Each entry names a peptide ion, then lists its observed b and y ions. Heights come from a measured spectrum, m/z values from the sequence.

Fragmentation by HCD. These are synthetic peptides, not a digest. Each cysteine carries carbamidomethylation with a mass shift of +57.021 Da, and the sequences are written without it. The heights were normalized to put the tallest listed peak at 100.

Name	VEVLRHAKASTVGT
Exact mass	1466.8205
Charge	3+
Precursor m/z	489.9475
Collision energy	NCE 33
      m/e     I [%]     label
  120.066     100.0      y(1)
  177.087      71.7      y(2)
  229.118      60.4      b(2)
  328.187      11.3      b(3)
  441.271       9.4      b(4)
  502.804      28.3   b(9) 2+
  546.320      18.9  b(10) 2+
  570.828      20.8  y(11) 2+
  596.844      69.8  b(11) 2+
  620.362      24.5  y(12) 2+
  646.378      52.8  b(12) 2+
  674.888      24.5  b(13) 2+
  684.883      35.8  y(13) 2+
  805.468      47.2      b(7)
  933.563      11.3      b(8)

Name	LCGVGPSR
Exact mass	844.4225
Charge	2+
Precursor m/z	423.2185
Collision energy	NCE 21
      m/e     I [%]     label
  274.122      36.0      b(2)
  331.143       9.0      b(3)
  359.204       5.0      y(3)
  366.677      24.0   y(7) 2+
  416.225      34.0      y(4)
  430.212       7.0      b(4)
  515.294       8.0      y(5)
  572.315     100.0      y(6)
  732.346      20.0      y(7)

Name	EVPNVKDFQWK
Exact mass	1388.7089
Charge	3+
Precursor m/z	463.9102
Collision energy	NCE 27
      m/e     I [%]     label
  147.113       3.0      y(1)
  229.118       3.0      b(2)
  333.192       4.0      y(2)
  426.224       3.0   y(6) 2+
  461.251       1.0      y(3)
  475.758       5.0   y(7) 2+
  532.780      18.0   y(8) 2+
  581.306     100.0   y(9) 2+
  608.319       4.0      y(4)
  630.840       1.0  y(10) 2+
  723.346       8.0      y(5)
  851.441       7.0      y(6)
  950.509       4.0      y(7)
 1064.552       1.0      y(8)

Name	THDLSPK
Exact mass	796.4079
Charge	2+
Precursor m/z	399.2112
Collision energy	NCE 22
      m/e     I [%]     label
  147.113      10.0      y(1)
  239.114      59.0      b(2)
  244.166      31.0      y(2)
  331.198       6.0      y(3)
  348.687     100.0   y(6) 2+
  354.141      19.0      b(3)
  444.282      16.0      y(4)
  467.225       6.0      b(4)
  554.257      25.0      b(5)
  559.309      91.0      y(5)
  651.310       3.0      b(6)
  696.367       5.0      y(6)

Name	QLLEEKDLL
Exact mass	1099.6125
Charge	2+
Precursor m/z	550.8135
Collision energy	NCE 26
      m/e     I [%]     label
  132.102      53.0      y(1)
  242.150      46.0      b(2)
  245.186      15.0      y(2)
  355.234      16.0      b(3)
  428.724       6.0   b(7) 2+
  430.242      22.0   y(7) 2+
  485.266      15.0   b(8) 2+
  488.308      22.0      y(4)
  613.319       3.0      b(5)
  617.350      49.0      y(5)
  746.393      87.0      y(6)
  856.441      14.0      b(7)
  859.477     100.0      y(7)
  969.525      15.0      b(8)
  972.561      10.0      y(8)

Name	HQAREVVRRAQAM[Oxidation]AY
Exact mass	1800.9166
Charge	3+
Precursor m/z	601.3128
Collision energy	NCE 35
      m/e     I [%]     label
  182.081     100.0      y(1)
  253.118      50.0      y(2)
  266.125      33.3      b(2)
  541.282      16.7   y(9) 2+
  590.816      33.3  y(10) 2+
  622.306      16.7      b(5)

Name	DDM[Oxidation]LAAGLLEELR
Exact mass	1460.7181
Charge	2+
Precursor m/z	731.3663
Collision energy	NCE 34
      m/e     I [%]     label
  175.119      49.1      y(1)
  231.061      10.5      b(2)
  288.203      19.3      y(2)
  378.097     100.0      b(3)
  417.246      10.5      y(3)
  491.181      17.5      b(4)
  546.288      12.3      y(4)
  562.218      15.8      b(5)
  633.255       5.3      b(6)
  659.372      22.8      y(5)
  772.456      10.5      y(6)
  803.360       3.5      b(8)
  829.478      71.9      y(7)
  900.515      84.2      y(8)
  971.552      66.7      y(9)
 1084.636      19.3     y(10)

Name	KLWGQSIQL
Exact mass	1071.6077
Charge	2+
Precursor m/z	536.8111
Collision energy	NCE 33
      m/e     I [%]     label
  132.102      45.0      y(1)
  242.186      12.0      b(2)
  260.160      44.0      y(2)
  307.176       4.0   b(5) 2+
  350.692      11.0   b(6) 2+
  428.266      24.0      b(3)
  460.277       2.0      y(4)
  485.287       5.0      b(4)
  613.346      32.0      b(5)
  700.378     100.0      b(6)
  813.462      86.0      b(7)
  941.520      25.0      b(8)

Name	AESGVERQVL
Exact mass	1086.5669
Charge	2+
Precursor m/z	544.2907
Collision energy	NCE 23
      m/e     I [%]     label
  132.102      13.0      y(1)
  201.087      64.0      b(2)
  231.170      11.0      y(2)
  288.119      13.0      b(3)
  345.140       5.0      b(4)
  359.229       2.0      y(3)
  372.224       1.0   y(6) 2+
  429.209      31.0   b(8) 2+
  444.251      31.0   y(8) 2+
  478.743      59.0   b(9) 2+
  508.772       5.0   y(9) 2+
  515.330      10.0      y(4)
  573.251       4.0      b(6)
  644.373      39.0      y(5)
  729.353       5.0      b(7)
  743.441      10.0      y(6)
  800.462      27.0      y(7)
  857.411      35.0      b(8)
  887.495     100.0      y(8)
  956.480      17.0      b(9)